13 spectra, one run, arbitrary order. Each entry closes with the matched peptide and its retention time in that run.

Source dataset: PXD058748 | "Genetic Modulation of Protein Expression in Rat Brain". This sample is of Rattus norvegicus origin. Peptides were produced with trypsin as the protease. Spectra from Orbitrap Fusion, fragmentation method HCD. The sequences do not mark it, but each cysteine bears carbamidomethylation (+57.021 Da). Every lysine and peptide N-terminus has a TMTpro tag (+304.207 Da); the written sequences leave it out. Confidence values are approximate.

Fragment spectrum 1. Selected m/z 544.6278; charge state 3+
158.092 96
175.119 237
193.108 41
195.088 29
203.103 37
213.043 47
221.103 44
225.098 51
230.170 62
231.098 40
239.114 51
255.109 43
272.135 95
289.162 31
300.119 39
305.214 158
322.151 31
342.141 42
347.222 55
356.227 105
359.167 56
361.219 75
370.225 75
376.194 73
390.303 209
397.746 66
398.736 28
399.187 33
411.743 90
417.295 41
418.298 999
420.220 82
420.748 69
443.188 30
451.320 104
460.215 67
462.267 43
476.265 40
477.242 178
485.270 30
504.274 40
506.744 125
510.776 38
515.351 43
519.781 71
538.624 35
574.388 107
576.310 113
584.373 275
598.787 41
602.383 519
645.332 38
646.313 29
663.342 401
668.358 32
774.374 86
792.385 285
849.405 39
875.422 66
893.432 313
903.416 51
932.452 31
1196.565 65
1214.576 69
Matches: {"LPSHTESVTSNR": 0.99}
Annotated peaks:
175.119	y1
289.162	y2
376.194	y3
477.242	y4
576.310	y5
663.342	y6
792.385	y7
893.432	y8
1214.576	y11
418.298	b1
515.351	b2
602.383	b3
370.225	b4^2
420.748	b5^2
485.270	b6^2
158.092	y1-17
272.135	y2-17
359.167	y3-17
460.215	y4-17
645.332	y6-18
646.313	y6-17
774.374	y7-18
875.422	y8-18
506.744	y9-18^2
1196.565	y11-18
598.787	y11-18^2
584.373	b3-18
361.219	b4-18^2
411.743	b5-18^2
476.265	b6-18^2
519.781	b7-18^2
390.303	a1
574.388	a3
538.624	parent-18^3
203.103	int(TE-28)
221.103	int(HT-18)
225.098	int(SH)
231.098	int(TE)
239.114	int(HT)
322.151	int(PSH)
305.214	cleaved tag
Retention time: 13.7 min

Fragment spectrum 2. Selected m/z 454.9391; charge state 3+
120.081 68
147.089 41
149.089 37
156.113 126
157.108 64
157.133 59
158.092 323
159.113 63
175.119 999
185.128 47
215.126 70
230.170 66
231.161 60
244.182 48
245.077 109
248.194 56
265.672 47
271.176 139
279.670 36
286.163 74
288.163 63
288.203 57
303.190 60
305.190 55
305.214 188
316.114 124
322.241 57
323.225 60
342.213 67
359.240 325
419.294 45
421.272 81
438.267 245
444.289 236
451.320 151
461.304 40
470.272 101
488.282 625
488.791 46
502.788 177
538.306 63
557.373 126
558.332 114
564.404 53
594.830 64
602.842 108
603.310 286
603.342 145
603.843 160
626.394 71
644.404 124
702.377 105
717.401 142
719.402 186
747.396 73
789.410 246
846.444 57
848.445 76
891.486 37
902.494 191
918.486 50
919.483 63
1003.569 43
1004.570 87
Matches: {"RISVDEALR": 0.99}
Annotated peaks:
175.119	y1
288.203	y2
359.240	y3
488.282	y4
603.310	y5
702.377	y6
789.410	y7
902.494	y8
231.161	b1^2
438.267	b5^2
1004.570	b6
502.788	b6^2
538.306	b7^2
157.108	y1-18
158.092	y1-17
271.176	y2-17
342.213	y3-17
470.272	y4-18
557.373	b2-17
644.404	b3-17
157.133	int(AL-28)
185.128	int(AL)
245.077	int(DE)
316.114	int(DEA)
305.214	cleaved tag
Retention time: 29.2 min

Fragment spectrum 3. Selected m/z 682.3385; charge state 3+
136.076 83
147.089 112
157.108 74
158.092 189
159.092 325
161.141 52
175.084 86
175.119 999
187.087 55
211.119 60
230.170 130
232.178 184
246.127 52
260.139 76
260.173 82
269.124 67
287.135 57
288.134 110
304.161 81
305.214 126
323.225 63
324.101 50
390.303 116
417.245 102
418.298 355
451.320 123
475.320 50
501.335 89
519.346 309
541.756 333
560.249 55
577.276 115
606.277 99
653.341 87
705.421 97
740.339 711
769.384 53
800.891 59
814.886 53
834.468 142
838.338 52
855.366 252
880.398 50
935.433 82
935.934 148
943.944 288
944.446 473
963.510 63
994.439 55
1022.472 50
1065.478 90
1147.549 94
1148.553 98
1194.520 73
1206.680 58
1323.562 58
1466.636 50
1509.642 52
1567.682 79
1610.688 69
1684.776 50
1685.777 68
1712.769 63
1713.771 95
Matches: {"LTWEEARDYCLER": 0.99}
Annotated peaks:
175.119	y1
304.161	y2
417.245	y3
577.276	y4
740.339	y5
855.366	y6
541.756	y8^2
606.277	y9^2
418.298	b1
519.346	b2
705.421	b3
834.468	b4
963.510	b5
653.341	b8^2
814.886	b10^2
157.108	y1-18
158.092	y1-17
287.135	y2-17
560.249	y4-17
838.338	y6-17
994.439	y7-17
1065.478	y8-17
1194.520	y9-17
1323.562	y10-17
1509.642	y11-17
1610.688	y12-17
501.335	b2-18
390.303	a1
260.139	int(TW-28)
288.134	int(TW)
324.101	int(YC)
136.076	imm. Y
159.092	imm. W
305.214	cleaved tag
Retention time: 49.9 min

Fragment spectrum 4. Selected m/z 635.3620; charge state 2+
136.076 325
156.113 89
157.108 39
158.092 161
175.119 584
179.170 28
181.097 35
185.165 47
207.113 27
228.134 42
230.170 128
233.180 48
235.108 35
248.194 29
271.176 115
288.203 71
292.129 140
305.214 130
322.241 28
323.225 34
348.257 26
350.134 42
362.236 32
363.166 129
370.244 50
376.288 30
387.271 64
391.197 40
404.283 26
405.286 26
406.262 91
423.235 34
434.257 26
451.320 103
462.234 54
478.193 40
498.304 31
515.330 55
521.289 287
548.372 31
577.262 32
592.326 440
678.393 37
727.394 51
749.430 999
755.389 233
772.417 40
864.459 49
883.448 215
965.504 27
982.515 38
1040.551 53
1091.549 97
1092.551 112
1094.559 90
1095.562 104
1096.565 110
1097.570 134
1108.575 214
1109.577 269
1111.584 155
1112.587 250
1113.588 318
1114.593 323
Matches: {"TDAYQVLR": 0.99}
Annotated peaks:
175.119	y1
288.203	y2
387.271	y3
515.330	y4
678.393	y5
749.430	y6
864.459	y7
406.262	b1
521.289	b2
592.326	b3
755.389	b4
883.448	b5
982.515	b6
157.108	y1-18
158.092	y1-17
271.176	y2-17
370.244	y3-17
498.304	y4-17
727.394	a4
207.113	int(AY-28)
228.134	int(QV)
235.108	int(AY)
292.129	int(YQ)
350.134	int(DAY)
363.166	int(AYQ)
391.197	int(YQV)
462.234	int(AYQV)
478.193	int(DAYQ)
136.076	imm. Y
305.214	cleaved tag
Retention time: 33.4 min

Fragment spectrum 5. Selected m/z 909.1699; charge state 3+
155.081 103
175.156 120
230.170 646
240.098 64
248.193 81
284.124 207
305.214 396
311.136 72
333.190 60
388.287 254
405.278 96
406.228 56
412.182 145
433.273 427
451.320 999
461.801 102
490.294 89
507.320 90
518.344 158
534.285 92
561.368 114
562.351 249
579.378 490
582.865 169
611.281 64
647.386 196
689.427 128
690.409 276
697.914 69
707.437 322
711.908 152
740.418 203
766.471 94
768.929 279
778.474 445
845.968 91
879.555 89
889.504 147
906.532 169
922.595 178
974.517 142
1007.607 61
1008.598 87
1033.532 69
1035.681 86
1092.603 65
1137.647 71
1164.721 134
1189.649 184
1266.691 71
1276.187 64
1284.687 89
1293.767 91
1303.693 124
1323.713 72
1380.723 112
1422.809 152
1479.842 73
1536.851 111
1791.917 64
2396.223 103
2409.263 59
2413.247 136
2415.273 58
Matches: {"QGKLEEEGGPGEQAQQK": 0.99}
Annotated peaks:
451.320	y1
579.378	y2
707.437	y3
778.474	y4
906.532	y5
1092.603	y7
1189.649	y8
1303.693	y10
433.273	b1
490.294	b2
922.595	b3
461.801	b3^2
1035.681	b4
518.344	b4^2
1164.721	b5
582.865	b5^2
1293.767	b6
647.386	b6^2
1422.809	b7
711.908	b7^2
1479.842	b8
740.418	b8^2
1536.851	b9
768.929	b9^2
845.968	b11^2
974.517	b13^2
561.368	y2-18
562.351	y2-17
689.427	y3-18
690.409	y3-17
889.504	y5-17
405.278	a1
155.081	int(GP)
284.124	int(PGE)
412.182	int(PGEQ)
611.281	int(PGEQAQ)
305.214	cleaved tag
Retention time: 25.5 min

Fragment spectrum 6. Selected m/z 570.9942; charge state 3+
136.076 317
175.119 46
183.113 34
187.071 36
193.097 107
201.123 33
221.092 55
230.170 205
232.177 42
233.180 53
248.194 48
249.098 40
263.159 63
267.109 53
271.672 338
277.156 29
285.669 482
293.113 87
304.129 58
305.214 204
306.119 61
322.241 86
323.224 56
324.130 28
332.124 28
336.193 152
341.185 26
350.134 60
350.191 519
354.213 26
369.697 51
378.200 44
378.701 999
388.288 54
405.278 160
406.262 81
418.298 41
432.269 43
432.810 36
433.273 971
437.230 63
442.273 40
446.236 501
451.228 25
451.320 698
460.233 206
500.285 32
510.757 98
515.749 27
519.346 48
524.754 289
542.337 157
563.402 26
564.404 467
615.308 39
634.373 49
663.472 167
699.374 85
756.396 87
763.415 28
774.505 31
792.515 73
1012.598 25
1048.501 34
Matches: {"QHEGYEVLK": 0.99}
Annotated peaks:
451.320	y1
564.404	y2
663.472	y3
792.515	y4
1012.598	y6
433.273	b1
285.669	b2^2
699.374	b3
350.191	b3^2
756.396	b4
378.701	b4^2
460.233	b5^2
1048.501	b6
524.754	b6^2
774.505	y4-18
277.156	b2-17^2
341.185	b3-18^2
369.697	b4-18^2
451.228	b5-18^2
515.749	b6-18^2
405.278	a1
542.337	a2
187.071	int(EG)
193.097	int(GY-28)
221.092	int(GY)
249.098	int(HE-18)
267.109	int(HE)
293.113	int(YE)
306.119	int(HEG-18)
324.130	int(HEG)
332.124	int(EGY-18)
350.134	int(EGY)
136.076	imm. Y
305.214	cleaved tag
Retention time: 27.0 min

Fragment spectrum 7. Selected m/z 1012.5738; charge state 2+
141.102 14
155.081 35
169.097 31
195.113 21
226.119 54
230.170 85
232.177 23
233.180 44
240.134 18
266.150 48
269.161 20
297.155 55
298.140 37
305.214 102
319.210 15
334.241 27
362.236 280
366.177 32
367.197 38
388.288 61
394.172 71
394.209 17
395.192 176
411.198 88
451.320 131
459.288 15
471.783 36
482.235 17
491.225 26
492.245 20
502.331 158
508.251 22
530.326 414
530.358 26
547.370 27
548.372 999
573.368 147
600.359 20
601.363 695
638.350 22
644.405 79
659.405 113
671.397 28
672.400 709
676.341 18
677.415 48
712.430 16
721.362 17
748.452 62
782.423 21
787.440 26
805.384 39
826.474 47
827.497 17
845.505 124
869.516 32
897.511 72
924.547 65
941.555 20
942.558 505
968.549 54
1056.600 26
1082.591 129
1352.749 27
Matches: {"GPAAAPGAANPPAEPK": 0.99}
Annotated peaks:
451.320	y1
548.372	y2
677.415	y3
748.452	y4
845.505	y5
942.558	y6
1056.600	y7
1352.749	y11
362.236	b1
459.288	b2
530.326	b3
601.363	b4
672.400	b5
826.474	b7
897.511	b8
968.549	b9
1082.591	b10
530.358	y2-18
659.405	y3-18
827.497	y5-18
924.547	y6-18
334.241	a1
502.331	a3
573.368	a4
644.405	a5
869.516	a8
141.102	int(PA-28)
155.081	int(PG)
169.097	int(PA)
195.113	int(PP)
226.119	int(APG)
240.134	int(PAA)
266.150	int(PPA)
297.155	int(AAPG)
298.140	int(PAE)
395.192	int(PPAE)
411.198	int(PGAAN)
492.245	int(PPAEP)
508.251	int(PGAANP)
305.214	cleaved tag
Retention time: 29.1 min

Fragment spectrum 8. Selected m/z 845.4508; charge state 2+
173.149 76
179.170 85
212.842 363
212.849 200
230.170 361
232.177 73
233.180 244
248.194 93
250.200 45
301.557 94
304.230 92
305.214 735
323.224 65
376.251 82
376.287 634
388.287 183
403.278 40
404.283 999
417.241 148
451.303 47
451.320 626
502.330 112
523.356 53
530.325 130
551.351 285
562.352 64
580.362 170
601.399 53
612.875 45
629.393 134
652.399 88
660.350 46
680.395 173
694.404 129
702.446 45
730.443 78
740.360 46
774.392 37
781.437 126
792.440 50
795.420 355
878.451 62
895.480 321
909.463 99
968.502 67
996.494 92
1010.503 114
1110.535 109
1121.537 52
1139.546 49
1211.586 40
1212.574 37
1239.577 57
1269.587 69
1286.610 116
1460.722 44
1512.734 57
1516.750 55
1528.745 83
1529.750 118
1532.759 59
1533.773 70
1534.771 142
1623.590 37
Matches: {"VFEDNSNEK": 0.99}
Annotated peaks:
451.320	y1
580.362	y2
694.404	y3
781.437	y4
895.480	y5
1010.503	y6
1139.546	y7
1286.610	y8
404.283	b1
551.351	b2
680.395	b3
795.420	b4
909.463	b5
996.494	b6
1110.535	b7
1239.577	b8
562.352	y2-18
878.451	y5-17
1121.537	y7-18
1269.587	y8-17
376.287	a1
523.356	a2
652.399	a3
968.502	a6
1211.586	a8
305.214	cleaved tag
Retention time: 32.5 min

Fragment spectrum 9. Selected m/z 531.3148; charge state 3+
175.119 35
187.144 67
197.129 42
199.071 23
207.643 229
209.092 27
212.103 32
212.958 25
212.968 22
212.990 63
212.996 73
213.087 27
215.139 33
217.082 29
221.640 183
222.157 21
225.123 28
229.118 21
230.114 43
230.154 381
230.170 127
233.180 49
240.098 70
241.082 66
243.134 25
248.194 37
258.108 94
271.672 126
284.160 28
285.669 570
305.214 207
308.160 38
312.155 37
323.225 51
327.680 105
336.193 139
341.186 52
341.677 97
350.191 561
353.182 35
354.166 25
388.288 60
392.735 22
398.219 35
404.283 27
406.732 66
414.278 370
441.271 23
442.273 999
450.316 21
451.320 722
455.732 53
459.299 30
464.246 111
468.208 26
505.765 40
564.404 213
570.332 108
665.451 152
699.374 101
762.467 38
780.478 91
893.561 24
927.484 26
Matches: {"HQELDTLK": 0.99}
Annotated peaks:
451.320	y1
564.404	y2
665.451	y3
780.478	y4
893.561	y5
442.273	b1
221.640	b1^2
570.332	b2
285.669	b2^2
699.374	b3
350.191	b3^2
406.732	b4^2
927.484	b5
464.246	b5^2
762.467	y4-18
341.186	b3-18^2
341.677	b3-17^2
398.219	b4-17^2
455.732	b5-17^2
505.765	b6-18^2
414.278	a1
187.144	int(TL-28)
197.129	int(TL-18)
199.071	int(DT-18)
215.139	int(TL)
217.082	int(DT)
225.123	int(EL-18)
229.118	int(LD)
230.114	int(QE-28)
240.098	int(QE-18)
243.134	int(EL)
258.108	int(QE)
305.214	cleaved tag
Retention time: 26.2 min

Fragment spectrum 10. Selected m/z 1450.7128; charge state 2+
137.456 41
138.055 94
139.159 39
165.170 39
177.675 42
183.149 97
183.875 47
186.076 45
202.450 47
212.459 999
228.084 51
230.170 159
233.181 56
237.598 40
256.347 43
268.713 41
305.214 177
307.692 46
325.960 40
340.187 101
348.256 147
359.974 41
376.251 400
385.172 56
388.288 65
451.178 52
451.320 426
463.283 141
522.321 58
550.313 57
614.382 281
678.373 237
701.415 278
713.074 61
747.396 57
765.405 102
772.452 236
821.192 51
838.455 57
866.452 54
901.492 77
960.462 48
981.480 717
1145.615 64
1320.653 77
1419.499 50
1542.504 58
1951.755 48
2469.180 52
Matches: {"ASSQSTDPLEAM(+15.99)AM(+15.99)GSVEASYK": 0.99}
Annotated peaks:
451.320	y1
614.382	y2
701.415	y3
772.452	y4
901.492	y5
376.251	b1
463.283	b2
550.313	b3
678.373	b4
765.405	b5
866.452	b6
981.480	b7
1320.653	b10
747.396	b5-18
348.256	a1
522.321	a3
838.455	a6
340.187	int(PLE)
451.178	int(EASY)
305.214	cleaved tag
Retention time: 49.2 min

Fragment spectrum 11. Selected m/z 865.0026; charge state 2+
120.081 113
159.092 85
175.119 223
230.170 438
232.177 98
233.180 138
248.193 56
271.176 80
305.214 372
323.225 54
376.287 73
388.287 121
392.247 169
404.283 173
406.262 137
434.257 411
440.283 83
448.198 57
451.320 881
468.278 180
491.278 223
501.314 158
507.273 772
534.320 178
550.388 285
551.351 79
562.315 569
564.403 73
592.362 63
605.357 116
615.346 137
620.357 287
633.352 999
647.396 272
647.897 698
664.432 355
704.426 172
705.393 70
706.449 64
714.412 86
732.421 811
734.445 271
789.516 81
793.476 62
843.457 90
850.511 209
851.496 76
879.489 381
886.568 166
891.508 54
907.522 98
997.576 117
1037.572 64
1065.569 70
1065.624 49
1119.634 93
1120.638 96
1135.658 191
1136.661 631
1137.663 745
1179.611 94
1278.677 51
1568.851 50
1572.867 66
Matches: {"EGAAVFWNVK": 0.99}
Annotated peaks:
451.320	y1
550.388	y2
664.432	y3
850.511	y4
997.576	y5
434.257	b1
491.278	b2
562.315	b3
633.352	b4
732.421	b5
879.489	b6
1065.569	b7
1179.611	b8
1278.677	b9
615.346	b4-18
714.412	b5-18
406.262	a1
534.320	a3
605.357	a4
704.426	a5
851.496	a6
1037.572	a7
448.198	int(FWN)
120.081	imm. F
159.092	imm. W
305.214	cleaved tag
Retention time: 65.3 min

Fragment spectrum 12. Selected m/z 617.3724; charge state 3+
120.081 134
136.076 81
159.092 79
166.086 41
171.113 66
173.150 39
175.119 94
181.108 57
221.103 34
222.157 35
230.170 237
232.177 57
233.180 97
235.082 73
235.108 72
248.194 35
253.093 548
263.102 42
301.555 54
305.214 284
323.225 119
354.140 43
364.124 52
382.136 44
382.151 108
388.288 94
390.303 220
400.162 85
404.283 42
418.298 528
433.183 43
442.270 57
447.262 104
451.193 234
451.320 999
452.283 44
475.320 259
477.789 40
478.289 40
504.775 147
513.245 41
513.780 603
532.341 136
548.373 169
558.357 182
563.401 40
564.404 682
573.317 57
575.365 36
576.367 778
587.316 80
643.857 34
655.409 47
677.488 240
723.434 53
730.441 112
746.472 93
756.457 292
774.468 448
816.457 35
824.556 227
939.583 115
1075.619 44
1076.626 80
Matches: {"IGTPTHDFLLK": 0.99}
Annotated peaks:
451.320	y1
564.404	y2
677.488	y3
824.556	y4
939.583	y5
418.298	b1
475.320	b2
576.367	b3
774.468	b5
513.780	b7^2
587.316	b8^2
643.857	b9^2
558.357	b3-18
655.409	b4-18
756.457	b5-18
447.262	b6-18^2
504.775	b7-18^2
390.303	a1
548.373	a3
746.472	a5
235.108	int(DF-28)
253.093	int(HD)
263.102	int(DF)
354.140	int(THD)
400.162	int(HDF)
451.193	int(PTHD)
513.245	int(HDFL)
120.081	imm. F
305.214	cleaved tag
Retention time: 59.0 min

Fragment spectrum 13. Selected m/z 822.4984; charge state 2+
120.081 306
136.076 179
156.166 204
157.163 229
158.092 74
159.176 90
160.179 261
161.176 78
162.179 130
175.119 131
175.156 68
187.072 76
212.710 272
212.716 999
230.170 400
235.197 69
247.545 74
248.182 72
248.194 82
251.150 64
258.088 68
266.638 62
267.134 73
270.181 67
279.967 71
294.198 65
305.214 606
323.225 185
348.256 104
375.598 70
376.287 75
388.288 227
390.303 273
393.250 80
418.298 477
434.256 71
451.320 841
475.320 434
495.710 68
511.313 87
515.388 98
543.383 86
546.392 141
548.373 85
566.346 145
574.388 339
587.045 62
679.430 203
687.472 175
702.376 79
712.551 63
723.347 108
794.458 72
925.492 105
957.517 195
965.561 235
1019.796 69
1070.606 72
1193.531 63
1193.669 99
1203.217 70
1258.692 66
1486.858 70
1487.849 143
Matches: {"LGVLYDLDK": 0.99}
Annotated peaks:
451.320	y1
566.346	y2
679.430	y3
794.458	y4
957.517	y5
1070.606	y6
418.298	b1
475.320	b2
574.388	b3
687.472	b4
965.561	b6
1193.669	b8
390.303	a1
546.392	a3
270.181	int(GVL)
136.076	imm. Y
305.214	cleaved tag
Retention time: 77.2 min